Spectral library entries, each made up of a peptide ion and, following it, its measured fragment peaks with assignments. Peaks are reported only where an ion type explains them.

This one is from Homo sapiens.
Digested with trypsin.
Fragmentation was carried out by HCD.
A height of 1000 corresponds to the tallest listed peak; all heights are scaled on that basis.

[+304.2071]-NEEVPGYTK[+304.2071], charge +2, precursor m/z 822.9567
#1 869.5048 [892] "y5"
#2 851.4938 [57] "y5-H2O"
#3 776.4093 [595] "b4"
#4 748.4160 [178] "a4"
#5 677.3416 [1000] "b3"
#6 649.3472 [163] "a3"
#7 552.3682 [190] "y2"
#8 548.2992 [146] "b2"
#9 520.3052 [117] "a2"
#10 451.3211 [404] "y1"
#11 419.2572 [223] "b1"
#12 305.2151 [269] "tag ion"
#13 136.0755 [589] "Imm-Y"
Match confidence: high

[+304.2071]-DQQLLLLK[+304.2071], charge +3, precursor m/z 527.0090
#1 1015.6193 [22] "b6"
#2 902.5277 [157] "b5"
#3 790.5693 [92] "y4"
#4 789.4446 [467] "b4"
#5 772.4172 [19] "b4-NH3"
#6 761.4478 [79] "a4"
#7 677.4872 [256] "y3"
#8 676.3599 [1000] "b3"
#9 659.3373 [22] "b3-NH3"
#10 648.3658 [86] "a3"
#11 564.4062 [530] "y2"
#12 548.3014 [255] "b2"
#13 520.3068 [34] "a2"
#14 451.3215 [736] "y1"
#15 420.2437 [219] "b1"
#16 392.2477 [17] "a1"
#17 305.2157 [94] "tag ion"
#18 227.1756 [45] "LL internal"
#19 199.1803 [88] "LL-CO internal"
Match confidence: high

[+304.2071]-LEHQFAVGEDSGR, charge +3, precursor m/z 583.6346
#1 1202.5536 [29] "y11"
#2 1065.4927 [102] "y10"
#3 1048.4683 [130] "y10-NH3"
#4 1047.4805 [25] "y10-H2O"
#5 937.4348 [555] "y9"
#6 920.4168 [24] "y9-NH3"
#7 919.4239 [22] "y9-H2O"
#8 812.4594 [32] "b4"
#9 790.3666 [575] "y8"
#10 773.3412 [20] "y8-NH3"
#11 772.3568 [16] "y8-H2O"
#12 719.3299 [445] "y7"
#13 702.3027 [25] "y7-NH3"
#14 684.4004 [552] "b3"
#15 666.3914 [20] "b3-H2O"
#16 656.4054 [171] "a3"
#17 620.2618 [540] "y6"
#18 603.2354 [59] "y6-NH3"
#19 578.2921 [37] "p-NH3^3+ 13C"
#20 577.9579 [26] "p-NH3^3+"
#21 563.2410 [61] "y5"
#22 547.3419 [900] "b2"
#23 545.2300 [16] "y5-H2O"
#24 524.2466 [28] "y10-H2O^2+"
#25 519.3473 [85] "a2"
#26 515.7859 [103] "b6^2+"
#27 507.2743 [33] "b6-NH3^2+"
#28 480.2676 [202] "b5^2+"
#29 471.7541 [45] "b5-NH3^2+"
#30 434.1987 [124] "y4"
#31 418.2997 [219] "b1"
#32 417.1717 [42] "y4-NH3"
#33 406.7336 [755] "b4^2+"
#34 398.2224 [16] "b4-NH3^2+"
#35 397.7284 [45] "b4-H2O^2+"
#36 390.3047 [62] "a1"
#37 389.1313 [17] "GEDS internal"
#38 347.1708 [38] "QFA internal"
#39 342.7043 [395] "b3^2+"
#40 319.1721 [528] "y3"
#41 305.2159 [62] "tag ion"
#42 302.1459 [60] "y3-NH3"
#43 302.0983 [28] "GED internal"
#44 276.1335 [34] "QF internal"
#45 267.1086 [46] "EH internal"
#46 266.1245 [66] "HQ internal"
#47 249.0979 [41] "EH-H2O internal"
#48 248.1389 [42] "QF-CO internal"
#49 232.1400 [32] "y2"
#50 219.1129 [33] "FA internal"
#51 215.1135 [43] "y2-NH3"
#52 191.1178 [20] "FA-CO internal"
#53 187.0712 [35] "GE internal"
#54 175.1187 [140] "y1"
#55 158.0921 [97] "y1-NH3"
#56 120.0807 [91] "Imm-F"
#57 112.0870 [36] "Imm-R-NH3"
#58 110.0711 [1000] "Imm-H"
Match confidence: high

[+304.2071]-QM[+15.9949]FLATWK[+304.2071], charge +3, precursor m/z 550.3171
#1 1012.5453 [16] "b6"
#2 994.5385 [24] "b6-H2O"
#3 922.5678 [15] "y5"
#4 911.4982 [66] "b5"
#5 904.5532 [11] "y5-H2O"
#6 847.4982 [42] "b5-CH4SO"
#7 840.4598 [89] "b4"
#8 812.4694 [18] "a4"
#9 809.4837 [139] "y4"
#10 791.4734 [101] "y4-H2O"
#11 776.4630 [94] "b4-CH4SO"
#12 738.4468 [198] "y3"
#13 727.3773 [559] "b3"
#14 699.3824 [135] "a3"
#15 663.3788 [182] "b3-CH4SO"
#16 637.3999 [340] "y2"
#17 620.3749 [13] "y2-NH3"
#18 580.3092 [756] "b2"
#19 516.3112 [156] "b2-CH4SO"
#20 451.3212 [752] "y1"
#21 433.2741 [658] "b1"
#22 405.2798 [29] "a1"
#23 396.2416 [18] "y4-H2O^2+"
#24 319.2042 [24] "y2^2+"
#25 310.6908 [136] "y2-NH3^2+"
#26 305.2154 [98] "tag ion"
#27 288.1344 [21] "TW internal"
#28 270.1235 [23] "TW-H2O internal"
#29 261.1593 [12] "FL internal"
#30 260.1394 [76] "TW-CO internal"
#31 233.1647 [26] "FL-CO internal"
#32 173.0918 [26] "AT internal"
#33 159.0914 [295] "Imm-W"
#34 145.0969 [26] "AT-CO internal"
#35 120.0807 [1000] "Imm-F"
Match confidence: high